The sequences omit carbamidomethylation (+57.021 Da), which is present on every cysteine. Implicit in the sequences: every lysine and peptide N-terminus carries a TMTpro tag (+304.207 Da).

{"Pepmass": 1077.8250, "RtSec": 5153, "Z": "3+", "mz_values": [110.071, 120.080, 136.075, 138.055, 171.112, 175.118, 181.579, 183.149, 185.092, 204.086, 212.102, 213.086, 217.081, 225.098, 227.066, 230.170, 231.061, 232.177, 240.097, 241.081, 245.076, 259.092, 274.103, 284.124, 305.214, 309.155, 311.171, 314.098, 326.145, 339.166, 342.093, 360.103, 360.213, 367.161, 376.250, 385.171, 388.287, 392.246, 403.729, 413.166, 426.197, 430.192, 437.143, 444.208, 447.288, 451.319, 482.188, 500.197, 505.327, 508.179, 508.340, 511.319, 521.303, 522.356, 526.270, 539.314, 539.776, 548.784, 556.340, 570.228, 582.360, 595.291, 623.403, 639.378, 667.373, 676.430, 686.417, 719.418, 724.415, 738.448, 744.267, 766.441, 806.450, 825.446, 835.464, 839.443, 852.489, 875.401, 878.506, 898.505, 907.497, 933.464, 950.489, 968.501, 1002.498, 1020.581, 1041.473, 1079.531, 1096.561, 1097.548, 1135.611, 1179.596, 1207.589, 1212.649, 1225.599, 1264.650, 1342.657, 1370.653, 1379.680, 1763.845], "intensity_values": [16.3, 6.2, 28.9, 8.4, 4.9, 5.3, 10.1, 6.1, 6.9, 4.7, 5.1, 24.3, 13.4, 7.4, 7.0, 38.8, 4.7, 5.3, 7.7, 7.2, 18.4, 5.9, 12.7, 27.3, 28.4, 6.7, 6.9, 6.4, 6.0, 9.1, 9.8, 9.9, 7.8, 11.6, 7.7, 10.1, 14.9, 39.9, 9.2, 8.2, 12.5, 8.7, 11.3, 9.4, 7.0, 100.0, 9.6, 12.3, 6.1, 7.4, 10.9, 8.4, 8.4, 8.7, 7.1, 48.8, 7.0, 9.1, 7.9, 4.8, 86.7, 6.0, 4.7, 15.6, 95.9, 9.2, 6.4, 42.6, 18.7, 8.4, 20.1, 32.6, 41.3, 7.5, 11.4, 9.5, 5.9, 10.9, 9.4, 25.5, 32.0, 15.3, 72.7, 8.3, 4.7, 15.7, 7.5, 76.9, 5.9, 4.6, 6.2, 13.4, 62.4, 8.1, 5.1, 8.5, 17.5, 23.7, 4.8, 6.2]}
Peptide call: SFQVS(+79.97)DEQYPDATDEDLTSHMK 0.95
Intensity explained: 67%; Bonds covered: 14 of 21; Species: Mus musculus; Precursor neutral mass: 3230.453 Da; Order not fixed by the main ion series: S5-Y9, P10-T13
Fragment matches: 451.319 (y1) | 582.360 (y2) | 719.418 (y3) | 360.213 (y3^2+) | 806.450 (y4) | 403.729 (y4^2+) | 907.497 (y5) | 1020.581 (y6) | 1135.611 (y7) | 1264.650 (y8) | 1379.680 (y9) | 1763.845 (y13) | 392.246 (b1) | 539.314 (b2) | 667.373 (b3) | 766.441 (b4) | 521.303 (b2-H2O) | 835.464 (b5-H3PO4) | 950.489 (b6-H3PO4) | 1079.531 (b7-H3PO4) | 1207.589 (b8-H3PO4) | 1370.653 (b9-H3PO4) | 511.319 (a2) | 639.378 (a3) | 738.448 (a4) | 185.092 (internal-PD-CO) | 213.086 (internal-PD) | 217.081 (internal-TD) | 225.098 (internal-SH) | 227.066 (internal-DE-H2O) | 245.076 (internal-DE) | 284.124 (internal-PDA) | 326.145 (internal-TSH) | 342.093 (internal-DED-H2O) | 360.103 (internal-DED) | 385.171 (internal-PDAT) | 500.197 (internal-PDATD) | 110.071 (immonium H) | 120.080 (immonium F) | 136.075 (immonium Y) | 305.214 (intact tag)

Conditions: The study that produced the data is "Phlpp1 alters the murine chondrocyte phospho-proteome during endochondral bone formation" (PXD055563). Source species: Mus musculus. Sample details: material: chondrocytes; extract: phosphopeptide enriched (Fe-NTA); fraction: 12. The proteins underwent trypsin digestion. The instrument used was Orbitrap Fusion Lumos.